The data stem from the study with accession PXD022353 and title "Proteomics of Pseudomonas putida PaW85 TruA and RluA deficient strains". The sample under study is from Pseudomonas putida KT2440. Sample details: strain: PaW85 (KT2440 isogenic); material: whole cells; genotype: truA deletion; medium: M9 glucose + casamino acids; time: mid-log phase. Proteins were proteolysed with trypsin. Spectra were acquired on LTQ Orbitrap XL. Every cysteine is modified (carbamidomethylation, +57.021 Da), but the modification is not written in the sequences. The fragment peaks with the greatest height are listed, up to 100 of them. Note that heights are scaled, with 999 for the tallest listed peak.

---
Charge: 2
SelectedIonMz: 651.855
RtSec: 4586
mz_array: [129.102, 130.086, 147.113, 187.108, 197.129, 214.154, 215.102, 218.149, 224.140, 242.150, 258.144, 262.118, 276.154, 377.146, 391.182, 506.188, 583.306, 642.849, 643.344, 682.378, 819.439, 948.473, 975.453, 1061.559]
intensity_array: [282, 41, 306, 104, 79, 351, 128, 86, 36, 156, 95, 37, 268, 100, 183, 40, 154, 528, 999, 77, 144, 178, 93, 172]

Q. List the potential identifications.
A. QLIEHVYTTAK [99%]

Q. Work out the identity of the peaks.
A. y1-H2O at 129.102 | y1-NH3 at 130.086 | y1 at 147.113 | a2 at 214.154 | y2 at 218.149 | b2-H2O at 224.140 | b2 at 242.150 | y5 at 583.306 | precursor-H2O^2+ at 642.849 | precursor-NH3^2+ at 643.344 | y6 at 682.378 | y7 at 819.439 | y8 at 948.473 | y9 at 1061.559

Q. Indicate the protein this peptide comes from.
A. Acetyltransferase (PP_5344, Q88C39), residues 100 to 110.

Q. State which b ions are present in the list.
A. b2.

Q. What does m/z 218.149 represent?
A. You are looking at y2 at m/z 218.149, which corresponds to the last 2 residues (AK), charge 1+.